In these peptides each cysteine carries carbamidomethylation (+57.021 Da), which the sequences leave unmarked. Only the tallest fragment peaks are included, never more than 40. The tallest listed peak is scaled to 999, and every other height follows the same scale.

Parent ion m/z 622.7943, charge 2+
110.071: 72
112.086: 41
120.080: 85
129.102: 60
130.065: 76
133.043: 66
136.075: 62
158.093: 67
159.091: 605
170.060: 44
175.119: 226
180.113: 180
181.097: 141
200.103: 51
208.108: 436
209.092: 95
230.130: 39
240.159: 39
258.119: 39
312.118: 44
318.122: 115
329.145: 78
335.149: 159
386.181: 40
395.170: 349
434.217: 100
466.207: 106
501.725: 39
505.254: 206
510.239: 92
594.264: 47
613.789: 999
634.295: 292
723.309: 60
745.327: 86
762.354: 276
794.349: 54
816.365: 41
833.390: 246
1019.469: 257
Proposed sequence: QPWAQEAVCR, confident
Modifications: only the fixed ones
Molecular formula: C53H81N17O16S
Error: -2.2 ppm
Intensity explained: 86%
Bonds covered: 8 of 9
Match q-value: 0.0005
From protein: SWI/SNF-related matrix-associated actin-dependent regulator of chromatin subfamily D member 1 (SMARCD1, Q96GM5)
Organism: Homo sapiens
Termini: one end was not made by the enzyme
Order not fixed by the main ion series: Q1-P2
Fragment matches:
mz,ion
613.789,p-H2O++
159.091,immonium W
208.108,b2-H2O
395.170,b3-NH3
634.295,y5
762.354,y6
1019.469,y8
833.390,y7
175.119,y1
505.254,y4
335.149,y2
318.122,y2-NH3
466.207,b4-NH3
434.217,y3
209.092,b2-NH3
510.239,y8++
745.327,y6-NH3
329.145,AQE internal
158.093,y1-NH3
133.043,immonium C(cam)
723.309,b6-NH3
794.349,b7-NH3
200.103,AQ internal
594.264,b5-NH3
816.365,y7-NH3
112.086,immonium R-NH3
386.181,WAQ internal
501.725,y8-NH3++

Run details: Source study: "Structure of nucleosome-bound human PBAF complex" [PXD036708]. The sample under study is from Homo sapiens. Proteins were subjected to digestion with trypsin. The fragmentation method was HCD, and the measurements were made on Q Exactive.